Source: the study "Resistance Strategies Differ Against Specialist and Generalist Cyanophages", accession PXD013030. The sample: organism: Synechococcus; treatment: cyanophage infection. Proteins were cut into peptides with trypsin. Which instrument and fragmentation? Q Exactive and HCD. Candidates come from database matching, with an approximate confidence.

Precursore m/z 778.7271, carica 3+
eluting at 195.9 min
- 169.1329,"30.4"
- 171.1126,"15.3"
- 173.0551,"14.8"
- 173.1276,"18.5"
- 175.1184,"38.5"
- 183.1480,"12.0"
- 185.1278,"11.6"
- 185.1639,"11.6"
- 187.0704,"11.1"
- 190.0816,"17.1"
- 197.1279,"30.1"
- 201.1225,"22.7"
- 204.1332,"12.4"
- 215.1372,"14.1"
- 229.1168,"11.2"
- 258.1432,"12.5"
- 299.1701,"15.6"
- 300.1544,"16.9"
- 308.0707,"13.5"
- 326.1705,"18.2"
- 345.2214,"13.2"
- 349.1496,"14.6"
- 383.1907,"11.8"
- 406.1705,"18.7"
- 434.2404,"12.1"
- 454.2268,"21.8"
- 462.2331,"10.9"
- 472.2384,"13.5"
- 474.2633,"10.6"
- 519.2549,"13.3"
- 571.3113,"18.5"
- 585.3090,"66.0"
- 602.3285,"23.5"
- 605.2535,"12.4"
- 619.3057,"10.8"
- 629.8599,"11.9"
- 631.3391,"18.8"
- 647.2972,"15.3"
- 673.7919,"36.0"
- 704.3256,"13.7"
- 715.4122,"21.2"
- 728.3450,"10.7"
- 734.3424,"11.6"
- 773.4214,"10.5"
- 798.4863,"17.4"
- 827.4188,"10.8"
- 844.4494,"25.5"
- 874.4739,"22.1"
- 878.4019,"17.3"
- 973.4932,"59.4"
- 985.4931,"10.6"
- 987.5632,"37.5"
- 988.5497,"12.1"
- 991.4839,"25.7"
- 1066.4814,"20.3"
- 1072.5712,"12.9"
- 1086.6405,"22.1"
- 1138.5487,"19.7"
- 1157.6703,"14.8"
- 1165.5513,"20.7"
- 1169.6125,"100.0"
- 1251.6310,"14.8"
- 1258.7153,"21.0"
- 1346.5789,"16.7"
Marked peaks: y1 (175.1184), y3 (345.2214), y4 (474.2633), y5 (602.3285), y6 (715.4122), y7 (844.4494), y8 (973.4932), y9 (1072.5712), y10 (1169.6125), y10(2+) (585.3090), b4 (406.1705), b5 (519.2549), b10 (1066.4814), b11 (1165.5513), y7-NH3 (827.4188), int. GGAI (299.1701), int. EGI (300.1544), int. PVE (326.1705), int. PETYGV (647.2972)
Peptide: [+57.0215]-YGGAIPETYGVPVEEIQEGIR
Estimated probability: 0.45
Lower-ranked matches: YGGAIPE[+57.0215]TYGVPVEEIQEGIR [0.15]
Neutral mass: 2333.159 Da